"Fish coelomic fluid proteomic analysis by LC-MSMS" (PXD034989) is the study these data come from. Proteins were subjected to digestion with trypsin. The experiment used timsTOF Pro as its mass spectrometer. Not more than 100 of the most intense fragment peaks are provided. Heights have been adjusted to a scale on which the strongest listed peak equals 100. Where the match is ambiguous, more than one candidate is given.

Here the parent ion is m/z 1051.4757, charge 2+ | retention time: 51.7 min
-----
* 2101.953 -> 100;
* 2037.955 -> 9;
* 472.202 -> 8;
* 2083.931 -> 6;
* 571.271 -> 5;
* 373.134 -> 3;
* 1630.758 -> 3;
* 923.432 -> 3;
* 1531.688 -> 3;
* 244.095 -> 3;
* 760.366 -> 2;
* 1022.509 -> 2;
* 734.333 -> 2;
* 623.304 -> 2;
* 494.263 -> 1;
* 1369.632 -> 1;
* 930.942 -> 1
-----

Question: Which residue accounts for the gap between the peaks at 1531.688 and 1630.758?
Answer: A residue mass of 99.068, that of valine (V), matches the observed gap of 99.070.

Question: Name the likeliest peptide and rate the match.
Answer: NEEVVYSC(+57.02)VVYHESM(+15.99)IK
Estimated confidence: very high, 99%

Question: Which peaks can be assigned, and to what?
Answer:
494.263 y4
623.304 y5
760.366 y6
923.432 y7
1531.688 y12
1630.758 y13
244.095 b2
373.134 b3
472.202 b4
571.271 b5
734.333 b6
2101.953 prec

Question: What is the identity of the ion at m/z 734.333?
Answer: m/z 734.333 is identified as b6, representing the first 6 residues (NEEVVY), charge 1+.